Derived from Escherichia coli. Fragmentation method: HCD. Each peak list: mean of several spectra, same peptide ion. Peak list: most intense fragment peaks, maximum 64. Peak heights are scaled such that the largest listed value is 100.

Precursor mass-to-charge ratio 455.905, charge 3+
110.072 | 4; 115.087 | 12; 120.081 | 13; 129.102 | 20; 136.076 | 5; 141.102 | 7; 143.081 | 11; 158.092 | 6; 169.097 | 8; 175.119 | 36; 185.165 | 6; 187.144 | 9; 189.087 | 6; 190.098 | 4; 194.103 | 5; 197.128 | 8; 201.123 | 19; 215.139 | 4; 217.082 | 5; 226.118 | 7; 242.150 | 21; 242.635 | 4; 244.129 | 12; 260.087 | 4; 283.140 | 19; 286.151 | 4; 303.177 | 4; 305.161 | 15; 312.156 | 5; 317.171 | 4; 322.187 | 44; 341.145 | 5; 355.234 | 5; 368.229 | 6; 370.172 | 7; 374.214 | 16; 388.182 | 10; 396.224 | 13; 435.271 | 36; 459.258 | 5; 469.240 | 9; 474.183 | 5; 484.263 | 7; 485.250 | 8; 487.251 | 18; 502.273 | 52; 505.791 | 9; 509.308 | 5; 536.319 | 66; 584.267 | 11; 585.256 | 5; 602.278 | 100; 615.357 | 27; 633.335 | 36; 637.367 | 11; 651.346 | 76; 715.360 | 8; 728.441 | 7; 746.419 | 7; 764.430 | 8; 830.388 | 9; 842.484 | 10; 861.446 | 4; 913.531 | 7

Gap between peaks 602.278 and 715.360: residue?
A gap of 113.082 fits leucine or isoleucine (L/I), residue mass 113.084.

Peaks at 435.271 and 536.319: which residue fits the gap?
Observed 101.048, residue mass 101.048, matched to threonine (T).

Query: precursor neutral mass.
1364.693 Da, calculated as (m/z − 1.00728) × 3.

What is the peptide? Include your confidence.
KDGSVDIDTLFR, probability 99%

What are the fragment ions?
120.081 imm F; 158.092 y1-NH3+; 175.119 y1+; 187.144 int TL-CO; 189.087 int DT-CO; 197.128 int TL-H2O; 215.139 int TL; 217.082 int DT; 226.118 b2-H2O+; 244.129 b2+; 260.087 int DGS; 283.140 b3-H2O+; 305.161 y2-NH3+; 317.171 y5-H2O++; 322.187 y2+; 370.172 b4-H2O+; 388.182 b4+; 435.271 y3+; 459.258 a5+; 469.240 b5-H2O+; 487.251 b5+; 536.319 y4+; 584.267 b6-H2O+; 585.256 b6-NH3+; 602.278 b6+; 633.335 y5-H2O+; 651.346 y5+; 715.360 b7+; 746.419 y6-H2O+; 764.430 y6+; 830.388 b8+; 861.446 y7-H2O+

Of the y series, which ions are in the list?
y1, y2, y3, y4, y5 and y6.

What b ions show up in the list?
b2, b4, b5, b6, b7 and b8.

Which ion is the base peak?
m/z: 602.278 | Ion: b6+ | Description: the first 6 residues (KDGSVD), charge 1+

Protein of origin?
5-methyltetrahydropteroyltriglutamate--homocysteine methyltransferase (metE, P25665), residues 87 to 98.